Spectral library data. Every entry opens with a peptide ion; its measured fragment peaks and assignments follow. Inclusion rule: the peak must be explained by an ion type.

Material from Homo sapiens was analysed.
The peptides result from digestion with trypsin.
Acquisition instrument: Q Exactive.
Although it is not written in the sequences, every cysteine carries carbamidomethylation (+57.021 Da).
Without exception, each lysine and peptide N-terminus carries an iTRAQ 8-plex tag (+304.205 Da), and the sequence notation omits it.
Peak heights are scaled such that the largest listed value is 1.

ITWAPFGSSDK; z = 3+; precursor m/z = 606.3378
#1 159.092 0.304 imm W
#2 305.209 0.342 intact tag
#3 418.294 0.532 b1
#4 451.315 1.000 y1
#5 501.332 0.179 b2-H2O
#6 519.346 0.157 b2
#7 705.420 0.175 b3
#8 776.460 0.197 b4
Est. probability: 98%

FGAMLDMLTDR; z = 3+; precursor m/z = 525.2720
#1 104.053 0.724 imm M
#2 175.120 0.960 y1
#3 391.193 0.160 y3
#4 504.276 0.230 y4
#5 509.297 0.598 b2
#6 552.340 0.218 a3
#7 580.336 1.000 b3
#8 635.320 0.397 y5
#9 711.370 0.192 b4
#10 750.340 0.451 y6
Est. probability: 99%